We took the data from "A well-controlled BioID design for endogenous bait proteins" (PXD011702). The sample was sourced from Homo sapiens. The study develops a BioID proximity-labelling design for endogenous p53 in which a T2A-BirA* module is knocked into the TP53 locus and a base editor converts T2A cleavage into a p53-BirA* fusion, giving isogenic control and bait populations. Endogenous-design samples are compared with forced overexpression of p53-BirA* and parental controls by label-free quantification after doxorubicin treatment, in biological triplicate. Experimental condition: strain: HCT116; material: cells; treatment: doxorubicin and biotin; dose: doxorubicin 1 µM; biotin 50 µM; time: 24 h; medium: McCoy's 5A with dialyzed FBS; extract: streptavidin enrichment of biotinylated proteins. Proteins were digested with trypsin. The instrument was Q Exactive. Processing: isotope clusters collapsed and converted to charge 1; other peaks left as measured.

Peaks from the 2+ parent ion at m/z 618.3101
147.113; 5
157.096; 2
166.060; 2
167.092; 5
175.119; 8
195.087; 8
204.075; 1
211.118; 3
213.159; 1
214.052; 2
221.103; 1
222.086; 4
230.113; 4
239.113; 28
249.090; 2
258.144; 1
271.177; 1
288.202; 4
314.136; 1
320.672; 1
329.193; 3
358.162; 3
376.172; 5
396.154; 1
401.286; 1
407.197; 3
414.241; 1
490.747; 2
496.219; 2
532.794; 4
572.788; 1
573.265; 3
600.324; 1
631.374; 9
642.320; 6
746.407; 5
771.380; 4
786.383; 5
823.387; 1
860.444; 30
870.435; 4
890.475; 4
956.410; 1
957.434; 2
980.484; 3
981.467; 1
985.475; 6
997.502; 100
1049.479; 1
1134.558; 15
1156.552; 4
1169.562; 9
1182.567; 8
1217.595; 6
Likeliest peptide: THHNDTELIR
Estimated probability: 99%
Other possibilities: -
Modified residues: none
Theoretical neutral mass: 1234.6054 Da
Mass error: +0.2 ppm
Share of listed intensity explained: 65%
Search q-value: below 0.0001
Protein match: GMP synthase [glutamine-hydrolyzing] (GMPS, P49915)
Residues: 390-399
Protein's organism: Homo sapiens
Fragment annotation:
y1: 175.119
a2: 211.118
b2-H2O: 221.103
b2: 239.113
y2-NH3: 271.177
y2: 288.202
b3-H2O: 358.162
b3: 376.172
y3: 401.286
y8-NH3++: 490.747
y5: 631.374
y6: 746.407
y7: 860.444
y8-NH3: 980.484
y8: 997.502
y9: 1134.558